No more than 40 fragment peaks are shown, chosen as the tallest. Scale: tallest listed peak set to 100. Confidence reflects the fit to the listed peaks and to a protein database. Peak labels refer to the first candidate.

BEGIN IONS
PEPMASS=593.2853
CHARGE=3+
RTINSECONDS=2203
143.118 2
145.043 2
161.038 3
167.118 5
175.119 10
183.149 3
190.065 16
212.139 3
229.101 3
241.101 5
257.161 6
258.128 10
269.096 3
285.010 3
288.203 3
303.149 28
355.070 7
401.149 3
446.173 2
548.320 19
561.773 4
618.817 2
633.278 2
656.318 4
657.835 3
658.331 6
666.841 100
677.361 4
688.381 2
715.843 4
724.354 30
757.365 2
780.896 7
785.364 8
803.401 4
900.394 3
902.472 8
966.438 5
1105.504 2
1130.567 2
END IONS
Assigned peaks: [(175.119, "y1"), (190.065, "a1"), (288.203, "y2"), (303.149, "a2"), (446.173, "b3"), (548.320, "y4"), (561.773, "y8^2+"), (656.318, "int. PIRC[Carbamidomethyl]E"), (657.835, "y10-18^2+"), (658.331, "y10-17^2+"), (666.841, "y10^2+"), (677.361, "y5"), (715.843, "y11-17^2+"), (724.354, "y11^2+"), (780.896, "y12^2+"), (785.364, "int. PIRC[Carbamidomethyl]EE"), (966.438, "y7"), (1105.504, "y8-17")]
Assignment: [Carbamidomethyl]-C[Carbamidomethyl]IDPIRC[Carbamidomethyl]EEPYLR - 75%
Precursor neutral mass: 1776.834 Da

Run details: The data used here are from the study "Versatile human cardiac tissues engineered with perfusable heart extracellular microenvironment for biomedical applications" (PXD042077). This sample is of Sus scrofa domesticus origin. Experimental condition: material: decellularized heart extracellular matrix hydrogel. Enzyme: trypsin. MS2 spectra: HCD, acquired on Q Exactive HF.